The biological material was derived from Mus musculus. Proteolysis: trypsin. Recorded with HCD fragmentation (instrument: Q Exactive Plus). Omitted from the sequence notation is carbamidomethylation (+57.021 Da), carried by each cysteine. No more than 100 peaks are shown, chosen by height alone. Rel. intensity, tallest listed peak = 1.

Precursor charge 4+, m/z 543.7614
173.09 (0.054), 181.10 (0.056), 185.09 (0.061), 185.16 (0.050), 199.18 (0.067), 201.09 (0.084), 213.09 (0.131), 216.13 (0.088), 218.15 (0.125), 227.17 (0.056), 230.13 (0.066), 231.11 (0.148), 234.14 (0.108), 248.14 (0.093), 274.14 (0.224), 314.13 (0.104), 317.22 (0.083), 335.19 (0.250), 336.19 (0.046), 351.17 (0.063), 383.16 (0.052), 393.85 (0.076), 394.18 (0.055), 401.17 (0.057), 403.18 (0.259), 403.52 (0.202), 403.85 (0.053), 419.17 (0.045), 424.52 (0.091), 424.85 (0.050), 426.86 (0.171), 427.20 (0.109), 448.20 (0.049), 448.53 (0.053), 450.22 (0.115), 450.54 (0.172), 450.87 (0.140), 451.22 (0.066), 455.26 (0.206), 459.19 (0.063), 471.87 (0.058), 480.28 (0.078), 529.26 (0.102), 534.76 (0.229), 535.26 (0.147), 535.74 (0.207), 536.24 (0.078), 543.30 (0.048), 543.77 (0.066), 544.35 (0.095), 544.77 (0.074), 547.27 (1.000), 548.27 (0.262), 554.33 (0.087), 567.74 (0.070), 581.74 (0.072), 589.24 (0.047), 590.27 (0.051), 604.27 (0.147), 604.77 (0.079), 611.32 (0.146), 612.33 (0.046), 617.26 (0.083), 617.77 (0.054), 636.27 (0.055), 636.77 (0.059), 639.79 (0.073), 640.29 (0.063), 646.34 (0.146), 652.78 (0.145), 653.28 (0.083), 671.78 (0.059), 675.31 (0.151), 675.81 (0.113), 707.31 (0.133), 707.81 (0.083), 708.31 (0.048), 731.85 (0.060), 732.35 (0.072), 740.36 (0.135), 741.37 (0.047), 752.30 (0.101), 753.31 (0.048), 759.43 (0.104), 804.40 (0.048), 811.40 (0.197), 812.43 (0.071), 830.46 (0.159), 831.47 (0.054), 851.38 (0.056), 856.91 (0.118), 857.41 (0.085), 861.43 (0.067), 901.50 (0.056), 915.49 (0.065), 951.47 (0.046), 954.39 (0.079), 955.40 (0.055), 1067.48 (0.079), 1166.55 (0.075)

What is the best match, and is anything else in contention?
#1 M[+15.9949]PSKPGEDFEHAALVPDTSK: 99%

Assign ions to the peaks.
547.27	y5
548.27	y5 13C
335.19	y3
274.14	y5 2+
830.46	y8
646.34	y6
707.31	b13 2+
856.91	y16 2+
450.22	y4
234.14	y2
314.13	int PDT
759.43	y7
529.26	y5-H2O
424.52	b11 3+
216.13	y2-H2O
857.41	y16 2+ 13C
707.81	b13 2+ 13C
567.74	b10 2+
636.77	b11 2+ 13C
671.78	b12 2+
471.87	b13 3+
401.17	int PDTS
181.10	b2-CH4SO
901.50	y9
636.27	b11 2+
831.47	y8 13C
448.53	b12 3+ 13C
424.85	b11 3+ 13C
448.20	b12 3+
708.31	b13 2+ 13C2
336.19	y3 13C
Further peaks fit a co-eluting peptide: QFAEMYVAK/2 at m/z 543.77, with y2 218.15, y3 317.22, y4 480.28, y5 611.32, y6 740.36, y7 811.40